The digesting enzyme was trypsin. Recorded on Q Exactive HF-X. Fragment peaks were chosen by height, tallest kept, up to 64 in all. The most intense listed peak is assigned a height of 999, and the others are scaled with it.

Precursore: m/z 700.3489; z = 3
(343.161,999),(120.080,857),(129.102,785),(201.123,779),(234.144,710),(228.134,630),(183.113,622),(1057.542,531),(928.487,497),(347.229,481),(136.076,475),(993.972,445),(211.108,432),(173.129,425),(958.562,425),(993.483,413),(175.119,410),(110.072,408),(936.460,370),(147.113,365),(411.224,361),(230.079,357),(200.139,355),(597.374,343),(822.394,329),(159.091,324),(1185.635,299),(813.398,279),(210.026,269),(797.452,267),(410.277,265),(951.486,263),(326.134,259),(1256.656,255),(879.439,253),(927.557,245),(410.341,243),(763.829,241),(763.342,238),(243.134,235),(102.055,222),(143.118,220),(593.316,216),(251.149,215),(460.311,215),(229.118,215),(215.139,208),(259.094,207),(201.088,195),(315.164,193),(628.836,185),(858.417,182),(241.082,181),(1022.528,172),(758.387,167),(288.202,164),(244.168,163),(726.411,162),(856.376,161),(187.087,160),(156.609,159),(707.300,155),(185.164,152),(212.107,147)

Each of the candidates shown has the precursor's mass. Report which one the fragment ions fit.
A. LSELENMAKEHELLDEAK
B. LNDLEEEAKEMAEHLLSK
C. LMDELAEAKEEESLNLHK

The answer is LNDLEEEAKEMAEHLLSK, option B.

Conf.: confident
Marked peaks: 343.161 -> b3+, 129.102 -> y1-H2O+, 201.123 -> internal-LS, 234.144 -> y2+, 228.134 -> b2+, 183.113 -> internal-LS-H2O, 1057.542 -> y9+, 928.487 -> y8+, 347.229 -> y3+, 211.108 -> b2-NH3+, 173.129 -> internal-LS-CO, 993.483 -> y17++, 110.072 -> immonium H, 936.460 -> y16++, 147.113 -> y1+, 230.079 -> internal-ND, 200.139 -> a2+, 597.374 -> y5+, 822.394 -> y14++, 1185.635 -> y10+, 813.398 -> y14-H2O++, 797.452 -> y7+, 326.134 -> b3-NH3+, 1256.656 -> y11+, 243.134 -> internal-LE, 102.055 -> immonium E, 593.316 -> y10++, 251.149 -> internal-HL, 460.311 -> y4+, 229.118 -> internal-DL, 215.139 -> internal-LE-CO, 259.094 -> internal-EE, 201.088 -> internal-EA, 315.164 -> a3+, 628.836 -> y11++, 241.082 -> internal-EE-H2O, 726.411 -> y6+